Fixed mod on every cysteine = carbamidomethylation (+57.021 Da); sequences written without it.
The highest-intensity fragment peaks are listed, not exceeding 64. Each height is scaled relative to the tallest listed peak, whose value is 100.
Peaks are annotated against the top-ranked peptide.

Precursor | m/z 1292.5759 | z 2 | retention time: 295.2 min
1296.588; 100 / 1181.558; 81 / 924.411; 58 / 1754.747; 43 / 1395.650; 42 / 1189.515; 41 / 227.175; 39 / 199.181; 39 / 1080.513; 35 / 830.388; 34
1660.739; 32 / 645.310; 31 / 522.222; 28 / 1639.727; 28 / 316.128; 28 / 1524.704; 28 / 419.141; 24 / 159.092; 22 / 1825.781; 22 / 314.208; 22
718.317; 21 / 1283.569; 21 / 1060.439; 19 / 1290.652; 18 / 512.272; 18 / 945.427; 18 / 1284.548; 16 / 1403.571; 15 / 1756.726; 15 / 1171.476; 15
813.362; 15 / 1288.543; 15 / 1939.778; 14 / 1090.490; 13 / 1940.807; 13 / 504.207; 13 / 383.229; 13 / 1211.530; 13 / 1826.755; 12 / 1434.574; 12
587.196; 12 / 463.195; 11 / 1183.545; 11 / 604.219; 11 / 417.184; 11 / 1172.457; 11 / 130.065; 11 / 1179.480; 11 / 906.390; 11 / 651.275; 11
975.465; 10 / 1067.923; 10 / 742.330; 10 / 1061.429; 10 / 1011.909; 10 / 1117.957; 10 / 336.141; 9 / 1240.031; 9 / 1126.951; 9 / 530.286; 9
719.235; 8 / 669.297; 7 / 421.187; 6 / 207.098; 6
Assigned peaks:
207.098	y2
336.141	y3
522.222	y4
669.297	y5
924.411	y8
1080.513	y9
1181.558	y10
1296.588	y11
1395.650	y12
1524.704	y13
1639.727	y14
1754.747	y15
1825.781	y16
1179.480	y21 2+
227.175	b2
314.208	b3
530.286	b5
645.310	b6
830.388	b8
945.427	b9
1060.439	b10
1288.543	b12
1403.571	b13
1660.739	b15
1189.515	b21 2+
1240.031	b22 2+
504.207	y4-H2O
651.275	y5-H2O
906.390	y8-H2O
1126.951	y20-H2O 2+
383.229	b4-H2O
512.272	b5-H2O
742.330	b7-NH3
813.362	b8-NH3
1171.476	b11-H2O
1172.457	b11-NH3
199.181	a2
1283.569	prec-H2O 2+
316.128	WE internal
419.141	SSED internal
421.187	SFW internal
463.195	FWE internal
718.317	PASFWE internal
159.092	imm W
Match: LLSSEDNADDEVDTRPASFWETS
ID confidence: 0.99
Runners-up: n/a
Monoisotopic mass: 2583.1249 Da
Error: +4.8 ppm
Intensity explained: 82%
Bonds covered: 18 of 22
Protein match: Hepatocyte growth factor receptor (MET, P08581)
Taxon: Homo sapiens
Neutral mass: 2583.137 Da

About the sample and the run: Origin (species): Homo sapiens. Experimental condition: extract: multidrug inhibitor bead kinase enrichment; method: 2 m monolithic silica-C18 column, Q Exactive. The technique used to fragment the peptides was HCD.